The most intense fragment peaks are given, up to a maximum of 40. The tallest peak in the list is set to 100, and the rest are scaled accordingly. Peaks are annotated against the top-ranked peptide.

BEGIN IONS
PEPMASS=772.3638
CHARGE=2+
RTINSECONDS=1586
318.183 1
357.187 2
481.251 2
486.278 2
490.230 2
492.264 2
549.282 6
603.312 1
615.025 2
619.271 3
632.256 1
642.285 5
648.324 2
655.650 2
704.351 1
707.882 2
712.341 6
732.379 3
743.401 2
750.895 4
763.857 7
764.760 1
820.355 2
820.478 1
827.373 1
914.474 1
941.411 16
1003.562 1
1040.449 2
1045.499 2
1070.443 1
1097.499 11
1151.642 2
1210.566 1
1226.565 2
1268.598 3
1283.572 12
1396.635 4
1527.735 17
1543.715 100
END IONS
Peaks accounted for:
  492.264 y4
  549.282 y5 +G
  712.341 y6 +Y
  827.373 y7 +D
  941.411 y8 +N
  1097.499 y10 +GV
  1226.565 y11 +E
  1283.572 y12 +G
  642.285 y12++
  1396.635 y13 +L
  318.183 b3 +FLG
  603.312 b6 +EGV
  763.857 parent-NH3++
  1543.715 parent
Ranked matches:
#1 FLGEGVNDYGGPYR (prob. 99%)
Formula: C70H98N18O22 | Explained intensity: 74% | Measured neutral mass: 1542.713 Da | Residues whose order the peaks leave open: G5-V6, G11-R14

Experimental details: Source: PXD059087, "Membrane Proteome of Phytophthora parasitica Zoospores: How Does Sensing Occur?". Organism of origin: Phytophthora nicotianae. Conditions of this sample: material: zoospore cell body membrane fraction; time: zoospore stage; medium: V8 liquid medium, then 2% water agar for 7 days, zoospores released in water; extract: membrane-enriched (Mem-PER), SDS-PAGE gel band in-gel tryptic digest. enzyme=trypsin. MS instrument: timsTOF Pro.